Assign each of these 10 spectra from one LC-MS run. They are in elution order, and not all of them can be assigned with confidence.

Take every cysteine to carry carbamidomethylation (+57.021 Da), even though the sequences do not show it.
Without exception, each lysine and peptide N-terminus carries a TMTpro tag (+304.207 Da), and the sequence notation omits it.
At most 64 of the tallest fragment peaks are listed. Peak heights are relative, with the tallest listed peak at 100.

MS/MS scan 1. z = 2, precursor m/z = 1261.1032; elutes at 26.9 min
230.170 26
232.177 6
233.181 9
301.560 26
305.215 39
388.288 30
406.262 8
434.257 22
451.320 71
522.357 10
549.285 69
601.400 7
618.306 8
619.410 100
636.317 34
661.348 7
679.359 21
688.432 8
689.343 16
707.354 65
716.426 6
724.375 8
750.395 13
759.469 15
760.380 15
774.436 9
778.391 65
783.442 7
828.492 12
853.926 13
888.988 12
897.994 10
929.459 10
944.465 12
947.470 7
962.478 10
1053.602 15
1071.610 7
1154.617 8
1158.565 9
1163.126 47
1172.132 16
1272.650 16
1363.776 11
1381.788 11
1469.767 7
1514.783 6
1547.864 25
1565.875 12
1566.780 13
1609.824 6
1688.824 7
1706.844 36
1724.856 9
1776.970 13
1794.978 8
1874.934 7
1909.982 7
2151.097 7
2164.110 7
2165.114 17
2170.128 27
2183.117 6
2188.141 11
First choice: EN(deam)S(ph)AAPSPGRPQS(ph)ASPAK
Confidence in the match: fairly high, 90%
Modified residues: deamidation on N2, phosphorylation on S3 and phosphorylation on S13
Matched intensity: 37%
Species: Mus musculus
Precursor neutral mass: 2520.192 Da
Annotated peaks: 305.215 [cleaved tag] | 406.262 [a1] | 434.257 [b1] | 451.320 [y1] | 522.357 [y2] | 549.285 [b2] | 601.400 [y3-H2O] | 618.306 [b3-H3PO4] | 619.410 [y3] | 688.432 [y4-H2O] | 689.343 [b4-H3PO4] | 759.469 [y5-H2O] | 760.380 [b5-H3PO4] | 783.442 [y13-H3PO4²⁺] | 1071.610 [y8-H3PO4] | 1381.788 [y11-H3PO4] | 1565.875 [y13-H3PO4] | 1874.934 [y16-H3PO4]

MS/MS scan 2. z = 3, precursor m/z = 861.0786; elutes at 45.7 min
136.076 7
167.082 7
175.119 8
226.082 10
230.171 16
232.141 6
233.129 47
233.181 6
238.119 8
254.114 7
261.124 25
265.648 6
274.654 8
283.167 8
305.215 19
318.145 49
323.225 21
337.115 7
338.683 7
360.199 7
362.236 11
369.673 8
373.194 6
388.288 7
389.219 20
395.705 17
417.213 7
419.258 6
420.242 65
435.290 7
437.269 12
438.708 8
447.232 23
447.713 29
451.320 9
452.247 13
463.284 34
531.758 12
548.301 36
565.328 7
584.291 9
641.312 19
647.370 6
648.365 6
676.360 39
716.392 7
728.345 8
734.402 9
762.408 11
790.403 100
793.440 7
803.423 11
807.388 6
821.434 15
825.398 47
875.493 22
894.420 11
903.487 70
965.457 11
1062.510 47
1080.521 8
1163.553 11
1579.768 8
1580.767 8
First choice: DQQNLPYGVTPAS(ph)PSGHSQGR as its M+1 isotope
Confidence in the match: high, 99%
Modified residues: phosphorylation on S13
Matched intensity: 70%
Species: Mus musculus
Precursor neutral mass: 2580.214 Da (M+1 peak)
Annotated peaks: 136.076 [imm Y] | 175.119 [y1] | 232.141 [y2] | 233.129 [int(PY-CO)] | 261.124 [int(PY)] | 305.215 [cleaved tag] | 318.145 [int(PYG)] | 360.199 [y3] | 417.213 [int(PYGV)] | 420.242 [b1] | 447.232 [y4] | 447.713 [y9-H3PO4²⁺] | 531.758 [y11-H3PO4²⁺] | 548.301 [b2] | 584.291 [y5] | 641.312 [y6] | 648.365 [a3] | 676.360 [b3] | 728.345 [y7] | 762.408 [a4] | 790.403 [b4] | 807.388 [y8-H2O] | 825.398 [y8] | 875.493 [a5] | 894.420 [y9-H3PO4] | 903.487 [b5] | 965.457 [y10-H3PO4] | 1062.510 [y11-H3PO4] | 1163.553 [y12-H3PO4] | 1579.768 [y16-H3PO4] | 1580.767 [y16-H3PO4 13C]

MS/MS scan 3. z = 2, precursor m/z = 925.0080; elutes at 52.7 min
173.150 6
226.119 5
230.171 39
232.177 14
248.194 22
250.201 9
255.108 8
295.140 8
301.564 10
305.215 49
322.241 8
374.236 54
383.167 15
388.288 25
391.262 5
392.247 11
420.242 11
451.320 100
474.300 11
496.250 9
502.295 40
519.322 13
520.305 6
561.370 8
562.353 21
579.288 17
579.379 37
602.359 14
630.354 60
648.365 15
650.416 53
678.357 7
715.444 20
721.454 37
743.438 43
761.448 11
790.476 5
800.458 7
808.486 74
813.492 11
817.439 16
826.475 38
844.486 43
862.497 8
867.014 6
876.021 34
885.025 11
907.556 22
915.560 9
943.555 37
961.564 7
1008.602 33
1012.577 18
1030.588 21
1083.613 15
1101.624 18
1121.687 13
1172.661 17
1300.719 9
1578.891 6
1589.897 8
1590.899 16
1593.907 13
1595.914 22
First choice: S(ph)QQLTVSAAQK
Confidence in the match: fairly high, 90%
Runners-up: SQQLT(ph)VSAAQK, very low, 5%
Positional isomers that this scan does not fully resolve.
Modified residues: phosphorylation on S1
Matched intensity: 57%
Species: Mus musculus
Precursor neutral mass: 1848.001 Da
Annotated peaks for the first candidate: 305.215 [cleaved tag] | 451.320 [y1] | 502.295 [b2-H3PO4] | 561.370 [y2-H2O] | 562.353 [y2-NH3] | 579.379 [y2] | 630.354 [b3-H3PO4] | 650.416 [y3] | 721.454 [y4] | 743.438 [b4-H3PO4] | 790.476 [y5-H2O] | 808.486 [y5] | 844.486 [b5-H3PO4] | 876.021 [precursor-H3PO4²⁺] | 907.556 [y6] | 943.555 [b6-H3PO4] | 1008.602 [y7] | 1030.588 [b7-H3PO4] | 1101.624 [b8-H3PO4] | 1121.687 [y8] | 1172.661 [b9-H3PO4] | 1300.719 [b10-H3PO4]

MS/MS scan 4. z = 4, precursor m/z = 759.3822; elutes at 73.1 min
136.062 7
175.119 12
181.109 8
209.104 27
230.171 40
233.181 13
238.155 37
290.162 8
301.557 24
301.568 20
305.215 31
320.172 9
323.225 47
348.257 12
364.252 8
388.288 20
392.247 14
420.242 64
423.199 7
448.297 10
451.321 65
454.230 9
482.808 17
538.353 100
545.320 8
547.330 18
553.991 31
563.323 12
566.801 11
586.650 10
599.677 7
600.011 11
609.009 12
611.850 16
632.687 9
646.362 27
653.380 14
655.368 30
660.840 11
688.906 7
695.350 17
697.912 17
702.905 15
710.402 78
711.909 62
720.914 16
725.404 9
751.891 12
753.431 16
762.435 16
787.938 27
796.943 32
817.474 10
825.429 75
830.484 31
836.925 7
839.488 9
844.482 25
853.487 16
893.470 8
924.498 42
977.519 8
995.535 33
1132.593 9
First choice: SAKS(ph)EESLTS(ph)LHAVDGDSK as its M+1 isotope
Confidence in the match: low, 55%
Runners-up: SAKS(ph)EES(ph)LTSLHAVDGDSK as its M+1 isotope, very low, 30%; SAKS(ph)EESLT(ph)SLHAVDGDSK as its M+1 isotope, very low, 10%
Positional isomers that this scan does not fully resolve.
Species: Mus musculus
Precursor neutral mass: 3033.500 Da (M+1 peak)
Annotated peaks for the first candidate: 181.109 [int(HA-CO)] | 209.104 [int(HA)] | 305.215 [cleaved tag] | 364.252 [a1] | 392.247 [b1] | 423.199 [int(HAVD)] | 448.297 [b3²⁺] | 451.321 [y1] | 482.808 [b4-H3PO4²⁺] | 538.353 [y2] | 547.330 [b5-H3PO4²⁺] | 566.801 [y8²⁺] | 611.850 [b6-H3PO4²⁺] | 653.380 [y3] | 655.368 [b7-H3PO4²⁺] | 660.840 [b6²⁺] | 695.350 [b7-H2O²⁺] | 710.402 [y4] | 711.909 [b8-H3PO4²⁺] | 751.891 [b8-H2O²⁺] | 762.435 [b9-H3PO4²⁺] | 825.429 [y5] | 924.498 [y6] | 977.519 [y7-H2O] | 995.535 [y7] | 1132.593 [y8]

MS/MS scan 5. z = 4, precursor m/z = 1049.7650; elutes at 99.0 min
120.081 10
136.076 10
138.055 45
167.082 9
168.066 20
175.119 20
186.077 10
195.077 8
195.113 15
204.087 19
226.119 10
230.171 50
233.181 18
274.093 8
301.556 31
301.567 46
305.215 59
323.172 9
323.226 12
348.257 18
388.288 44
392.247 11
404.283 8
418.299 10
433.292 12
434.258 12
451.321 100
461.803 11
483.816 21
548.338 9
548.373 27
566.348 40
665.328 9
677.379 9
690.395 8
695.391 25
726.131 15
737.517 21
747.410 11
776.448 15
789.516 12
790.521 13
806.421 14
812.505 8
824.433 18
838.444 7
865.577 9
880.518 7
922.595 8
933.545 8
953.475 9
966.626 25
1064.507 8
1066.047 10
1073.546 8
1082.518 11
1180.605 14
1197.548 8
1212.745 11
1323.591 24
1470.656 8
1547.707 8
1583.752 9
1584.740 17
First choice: KGATPAEDDEDKDIDLFGS(ph)DEEEEDK as its M+2 isotope
Confidence in the match: high, 99%
Modified residues: phosphorylation on S19
Matched intensity: 43%
Species: Mus musculus
Precursor neutral mass: 4195.031 Da (M+2 peak)
Annotated peaks: 120.081 [imm F] | 305.215 [cleaved tag] | 433.292 [b3²⁺] | 451.321 [y1] | 483.816 [b4²⁺] | 548.338 [y2-H2O] | 566.348 [y2] | 677.379 [y3-H2O] | 695.391 [y3] | 737.517 [b1] | 747.410 [b9²⁺] | 776.448 [int(DKDI)] | 806.421 [y4-H2O] | 824.433 [y4] | 838.444 [b15³⁺] | 865.577 [b3] | 953.475 [y5] | 966.626 [b4] | 1064.507 [y6-H2O] | 1082.518 [y6] | 1197.548 [y7] | 1323.591 [y9-H3PO4] | 1470.656 [y10-H3PO4] | 1583.752 [y11-H3PO4]

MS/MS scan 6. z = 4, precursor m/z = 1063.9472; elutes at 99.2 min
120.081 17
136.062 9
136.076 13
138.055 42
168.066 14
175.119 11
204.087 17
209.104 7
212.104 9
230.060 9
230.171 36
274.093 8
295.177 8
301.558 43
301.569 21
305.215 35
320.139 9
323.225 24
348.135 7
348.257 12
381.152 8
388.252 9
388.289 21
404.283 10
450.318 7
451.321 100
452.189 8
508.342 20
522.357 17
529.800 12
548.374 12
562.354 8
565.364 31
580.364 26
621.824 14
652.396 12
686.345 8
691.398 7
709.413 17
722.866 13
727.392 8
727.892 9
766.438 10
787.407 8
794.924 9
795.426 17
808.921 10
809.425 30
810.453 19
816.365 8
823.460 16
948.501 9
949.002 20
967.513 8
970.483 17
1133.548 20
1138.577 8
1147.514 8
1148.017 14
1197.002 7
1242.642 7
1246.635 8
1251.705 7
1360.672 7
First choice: M(ox)QS(ph)IARDS(ph)DEGSEEEFFDAHENLYCTEEK as its M+2 isotope
Confidence in the match: very low, 25%
Runners-up: M(ox)QS(ph)IARDSDEGS(ph)EEEFFDAHENLYCTEEK as its M+2 isotope, very low, 20%; M(ox)QSIARDS(ph)DEGS(ph)EEEFFDAHENLYCTEEK as its M+2 isotope, very low, 20%; M(ox)Q(deam)SIARDS(ph)DEGS(ph)EEEFFDAHENLYCTEEK as its M+1 isotope, very low, 15%
Species: Mus musculus
Precursor neutral mass: 4251.760 Da (M+2 peak)
Annotated peaks for the first candidate: 120.081 [imm F] | 136.076 [imm Y] | 305.215 [cleaved tag] | 381.152 [int(HEN)] | 451.321 [y1] | 452.189 [int(AHEN)] | 562.354 [y2-H2O] | 580.364 [y2] | 691.398 [y3-H2O] | 709.413 [y3] | 810.453 [y4] | 970.483 [y5] | 1133.548 [y6] | 1246.635 [y7] | 1360.672 [y8]

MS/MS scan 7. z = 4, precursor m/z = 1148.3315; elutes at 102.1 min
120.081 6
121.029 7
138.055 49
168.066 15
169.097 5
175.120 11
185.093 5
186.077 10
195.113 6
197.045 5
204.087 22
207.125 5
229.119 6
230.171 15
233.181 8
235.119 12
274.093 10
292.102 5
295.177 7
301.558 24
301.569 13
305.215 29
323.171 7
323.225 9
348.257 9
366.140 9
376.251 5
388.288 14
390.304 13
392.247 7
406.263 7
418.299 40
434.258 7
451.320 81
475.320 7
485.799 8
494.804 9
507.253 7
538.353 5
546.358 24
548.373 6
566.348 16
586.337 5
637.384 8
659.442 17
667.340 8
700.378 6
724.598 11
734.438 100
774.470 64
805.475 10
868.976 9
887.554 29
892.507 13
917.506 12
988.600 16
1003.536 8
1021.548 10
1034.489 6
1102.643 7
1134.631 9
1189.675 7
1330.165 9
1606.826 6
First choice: IGALDLTNSSSSSS(ph)PTTTTHSPAASPPPHTAVLESAPADK as its M+1 isotope
Confidence in the match: very low, 25%
Runners-up: IGALDLTNSSSSSSPTTTTHS(ph)PAASPPPHTAVLESAPADK as its M+1 isotope, very low, 20%; IGALDLTNSSSSSSPTTTTHSPAAS(ph)PPPHTAVLESAPADK as its M+1 isotope, very low, 15%; IGALDLTNSSSSS(ph)SPTTTTHSPAASPPPHTAVLESAPADK as its M+1 isotope, very low, 5%
Positional isomers that this scan does not fully resolve.
Precursor neutral mass: 4589.297 Da (M+1 peak)
Annotated peaks for the first candidate: 169.097 [int(PA)] | 185.093 [int(SP)] | 195.113 [int(PP)] | 207.125 [int(PH-CO)] | 229.119 [int(LD)] | 235.119 [int(PH)] | 305.215 [cleaved tag] | 390.304 [a1] | 418.299 [b1] | 451.320 [y1] | 475.320 [b2] | 546.358 [b3] | 566.348 [y2] | 637.384 [y3] | 659.442 [b4] | 734.438 [y4] | 774.470 [b5] | 805.475 [y5] | 868.976 [y14²⁺] | 887.554 [b6] | 892.507 [y6] | 917.506 [y15²⁺] | 988.600 [b7] | 1003.536 [y7-H2O] | 1021.548 [y7] | 1102.643 [b8] | 1134.631 [y8] | 1189.675 [b9] | 1606.826 [b14-H3PO4]

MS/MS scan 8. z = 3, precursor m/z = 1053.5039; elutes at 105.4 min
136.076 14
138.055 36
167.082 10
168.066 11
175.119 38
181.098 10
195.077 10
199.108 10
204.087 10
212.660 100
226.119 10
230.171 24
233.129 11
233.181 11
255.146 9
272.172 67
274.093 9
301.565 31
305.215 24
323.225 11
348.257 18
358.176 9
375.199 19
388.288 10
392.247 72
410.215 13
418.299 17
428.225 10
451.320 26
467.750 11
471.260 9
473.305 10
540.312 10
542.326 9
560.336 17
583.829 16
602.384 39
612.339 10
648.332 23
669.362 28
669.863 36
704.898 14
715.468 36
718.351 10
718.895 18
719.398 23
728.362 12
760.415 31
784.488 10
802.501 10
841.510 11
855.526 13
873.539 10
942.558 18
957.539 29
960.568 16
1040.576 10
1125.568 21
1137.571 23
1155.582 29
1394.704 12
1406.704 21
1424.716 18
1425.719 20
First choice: SPLLSASHS(ph)GNVTPTAPPYLQESS(ph)PR as its M+1 isotope
Confidence in the match: low, 45%
Runners-up: SPLLSAS(ph)HSGNVTPTAPPYLQESS(ph)PR as its M+1 isotope, very low, 35%; SPLLSASHS(ph)GNVTPTAPPYLQES(ph)SPR as its M+1 isotope, very low, 10%; SPLLSAS(ph)HSGNVTPTAPPYLQES(ph)SPR as its M+1 isotope, very low, 5%
Positional isomers that this scan does not fully resolve.
Species: Mus musculus
Precursor neutral mass: 3157.490 Da (M+1 peak)
Annotated peaks for the first candidate: 136.076 [imm Y] | 175.119 [y1] | 181.098 [int(TP-H2O)] | 199.108 [int(TP)] | 255.146 [y2-NH3] | 272.172 [y2] | 305.215 [cleaved tag] | 358.176 [int(PPY)] | 392.247 [b1] | 428.225 [y4-H3PO4] | 471.260 [int(PPYL)] | 540.312 [b8-H2O²⁺] | 583.829 [b9-H3PO4²⁺] | 602.384 [b3] | 612.339 [b10-H3PO4²⁺] | 669.362 [b11-H3PO4²⁺] | 669.863 [b11-H3PO4²⁺ 13C] | 715.468 [b4] | 718.351 [b11²⁺] | 718.895 [b12-H3PO4²⁺] | 719.398 [b12-H3PO4²⁺ 13C] | 728.362 [int(PPYLQE)] | 784.488 [b5-H2O] | 802.501 [b5] | 855.526 [b6-H2O] | 873.539 [b6] | 942.558 [b7-H2O] | 960.568 [b7] | 1155.582 [y10-H3PO4] | 1424.716 [y13-H3PO4] | 1425.719 [y13-H3PO4 13C]

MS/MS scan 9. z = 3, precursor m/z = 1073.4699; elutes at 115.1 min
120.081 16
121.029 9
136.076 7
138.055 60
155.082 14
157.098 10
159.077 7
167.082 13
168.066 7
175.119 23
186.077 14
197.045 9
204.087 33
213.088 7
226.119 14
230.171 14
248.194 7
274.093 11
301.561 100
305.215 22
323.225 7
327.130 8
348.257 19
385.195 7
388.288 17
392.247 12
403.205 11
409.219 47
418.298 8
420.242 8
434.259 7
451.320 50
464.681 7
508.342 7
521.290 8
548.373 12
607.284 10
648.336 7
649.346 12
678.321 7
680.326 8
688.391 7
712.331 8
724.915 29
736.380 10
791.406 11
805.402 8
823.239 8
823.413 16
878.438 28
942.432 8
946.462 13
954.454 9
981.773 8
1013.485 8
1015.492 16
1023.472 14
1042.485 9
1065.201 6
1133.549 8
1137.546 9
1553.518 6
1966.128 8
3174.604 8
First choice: SEQSSMSIEFGQES(ph)PEHSLAM(ox)DFSR as its M+2 isotope
Confidence in the match: low, 55%
Runners-up: SEQSSMS(ph)IEFGQESPEHSLAM(ox)DFSR as its M+2 isotope, very low, 30%
Positional isomers that this scan does not fully resolve.
Species: Mus musculus
Precursor neutral mass: 3217.388 Da (M+2 peak)
Annotated peaks for the first candidate: 120.081 [imm F] | 175.119 [y1] | 305.215 [cleaved tag] | 392.247 [b1] | 409.219 [y3] | 521.290 [b2] | 607.284 [y5-CH4SO] | 649.346 [b3] | 678.321 [y6-CH4SO] | 736.380 [b4] | 791.406 [y7-CH4SO] | 805.402 [b5-H2O] | 823.413 [b5] | 878.438 [y8-CH4SO] | 942.432 [y8] | 954.454 [b6] | 1015.492 [y9-CH4SO] | 1023.472 [b7-H2O] | 1137.546 [b8-NH3]

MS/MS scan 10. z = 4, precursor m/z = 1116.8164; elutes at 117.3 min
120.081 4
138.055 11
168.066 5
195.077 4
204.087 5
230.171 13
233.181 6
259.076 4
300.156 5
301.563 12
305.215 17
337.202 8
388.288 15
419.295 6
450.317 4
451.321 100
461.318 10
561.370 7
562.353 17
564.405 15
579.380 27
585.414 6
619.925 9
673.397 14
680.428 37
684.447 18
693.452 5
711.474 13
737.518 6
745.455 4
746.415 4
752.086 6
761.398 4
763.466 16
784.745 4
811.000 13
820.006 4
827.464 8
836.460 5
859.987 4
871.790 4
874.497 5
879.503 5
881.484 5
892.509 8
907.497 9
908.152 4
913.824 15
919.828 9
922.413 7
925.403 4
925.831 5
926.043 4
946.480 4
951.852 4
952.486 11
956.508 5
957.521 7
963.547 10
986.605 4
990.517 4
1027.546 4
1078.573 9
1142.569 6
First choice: KKS(ph)EPSSPDHGS(ph)SAIEQDLAALDAEM(ox)TQK as its M+1 isotope
Confidence in the match: very low, 25%
Runners-up: KKS(ph)EPSSPDHGSS(ph)AIEQDLAALDAEM(ox)TQK as its M+1 isotope, very low, 20%; KKSEPSS(ph)PDHGS(ph)SAIEQDLAALDAEM(ox)TQK as its M+1 isotope, very low, 10%; KKSEPSS(ph)PDHGSS(ph)AIEQDLAALDAEM(ox)TQK as its M+1 isotope, very low, 10%
Positional isomers that this scan does not fully resolve.
Precursor neutral mass: 4463.236 Da (M+1 peak)
Annotated peaks for the first candidate: 300.156 [int(DLA)] | 305.215 [cleaved tag] | 451.321 [y1] | 561.370 [y2-H2O] | 562.353 [y2-NH3] | 579.380 [y2] | 585.414 [b2²⁺] | 619.925 [b3-H3PO4²⁺] | 680.428 [y3] | 684.447 [b4-H3PO4²⁺] | 737.518 [b1] | 763.466 [y4-CH4SO] | 820.006 [b7-H3PO4²⁺] | 827.464 [y4] | 859.987 [b7-H2O²⁺] | 892.509 [y5-CH4SO] | 926.043 [b9-H3PO4²⁺] | 956.508 [y5] | 963.547 [y6-CH4SO] | 1027.546 [y6] | 1078.573 [y7-CH4SO] | 1142.569 [y7]

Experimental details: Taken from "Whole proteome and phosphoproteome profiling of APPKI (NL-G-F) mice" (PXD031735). The sample analysed here came from Mus musculus. Conditions of this sample: material: brain. Proteolytic enzyme: trypsin. Note that the data were acquired on Q Exactive HF with HCD fragmentation.